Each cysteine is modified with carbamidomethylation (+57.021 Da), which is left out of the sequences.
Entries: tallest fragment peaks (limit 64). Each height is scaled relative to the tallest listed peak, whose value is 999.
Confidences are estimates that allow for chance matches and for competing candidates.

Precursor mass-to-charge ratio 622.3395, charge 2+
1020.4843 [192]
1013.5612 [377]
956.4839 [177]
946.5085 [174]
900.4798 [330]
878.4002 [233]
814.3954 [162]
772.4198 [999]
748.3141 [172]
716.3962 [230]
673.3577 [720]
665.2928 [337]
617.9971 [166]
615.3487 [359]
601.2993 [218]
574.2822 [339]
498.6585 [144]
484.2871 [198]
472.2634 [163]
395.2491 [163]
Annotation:
y(5)	574.28
y(6)	673.36
y(7)	772.42
y(8)	900.48
y(9)	1013.56
b(4)	472.26
Possible peptides:
1) MVIQVVSENPK | 99%
Modifications: none | Formula: C54H94N14O17S | Monoisotopic mass: 1242.6642 Da | Error: +0.2 ppm | Bonds covered: 5 of 10 | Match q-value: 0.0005 | Protein: Glutamyl-tRNA(Gln) amidotransferase subunit B, chloroplastic/mitochondrial (GATB, Q9FV81) | Taxon: Arabidopsis thaliana | Measured neutral mass: 1242.664 Da
Likely also present: GTNSDTTAVAANVVM[+15.9949]DER [z=3] - y(5) 665.29, b(8) 748.31, y(7) 878.40, y(9) 1020.48

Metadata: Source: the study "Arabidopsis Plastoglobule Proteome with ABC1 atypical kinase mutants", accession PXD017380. The sample comes from Arabidopsis thaliana. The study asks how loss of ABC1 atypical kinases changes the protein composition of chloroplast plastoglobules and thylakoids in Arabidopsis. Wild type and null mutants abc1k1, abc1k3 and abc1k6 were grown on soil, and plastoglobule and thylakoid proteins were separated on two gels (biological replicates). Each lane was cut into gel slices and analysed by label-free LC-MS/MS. Thylakoids pelleted from leaf homogenate; plastoglobules released by sonication and floated on sucrose, lyophilized; SDS-PAGE, lanes cut into 7 or 9 slices, in-gel trypsin digestion; label-free nano-LC-MS/MS on Q Exactive. Digestion enzyme: trypsin. Tandem mass spectra were obtained on Q Exactive.